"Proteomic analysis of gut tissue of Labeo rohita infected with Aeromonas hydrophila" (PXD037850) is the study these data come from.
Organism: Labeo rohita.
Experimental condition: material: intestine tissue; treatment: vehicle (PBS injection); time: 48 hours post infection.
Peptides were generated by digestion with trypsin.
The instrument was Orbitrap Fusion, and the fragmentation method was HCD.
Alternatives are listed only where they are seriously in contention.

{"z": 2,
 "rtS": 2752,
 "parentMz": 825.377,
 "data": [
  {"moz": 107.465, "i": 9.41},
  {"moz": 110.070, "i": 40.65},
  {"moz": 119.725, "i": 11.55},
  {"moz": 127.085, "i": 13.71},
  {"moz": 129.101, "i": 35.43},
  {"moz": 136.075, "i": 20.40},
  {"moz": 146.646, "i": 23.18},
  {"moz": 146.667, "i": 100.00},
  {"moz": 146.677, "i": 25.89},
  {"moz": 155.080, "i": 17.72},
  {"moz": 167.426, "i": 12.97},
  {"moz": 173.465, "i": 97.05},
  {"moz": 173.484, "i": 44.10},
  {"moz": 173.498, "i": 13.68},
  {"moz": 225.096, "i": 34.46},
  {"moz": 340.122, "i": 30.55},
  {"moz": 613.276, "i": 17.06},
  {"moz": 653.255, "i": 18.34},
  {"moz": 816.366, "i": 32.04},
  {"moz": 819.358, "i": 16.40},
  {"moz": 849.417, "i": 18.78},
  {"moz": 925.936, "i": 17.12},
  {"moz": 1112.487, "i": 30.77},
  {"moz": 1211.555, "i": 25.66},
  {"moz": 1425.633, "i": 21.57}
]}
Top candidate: HSDVVLSC[Carbamidomethyl]VNC[Carbamidomethyl]TMK
Assignment confidence: highly likely
Next best: -
Mods: carbamidomethylation on C8 and carbamidomethylation on C11
Theoretical neutral mass: 1648.7371 Da
Matched intensity: 37%
Bonds covered: 5 of 13
Protein: Reticulon (ROHU_013432, A0A498L7M8)
Species: Labeo rohita
Stretches of unproven order: H1-S2, L6-V9, N10-K14
Ions assigned: 110.070 (immonium H); 129.101 (y1-H2O); 225.096 (b2); 340.122 (b3); 653.255 (y5); 816.366 (precursor-H2O++); 1112.487 (y9); 1211.555 (y10); 1425.633 (y12)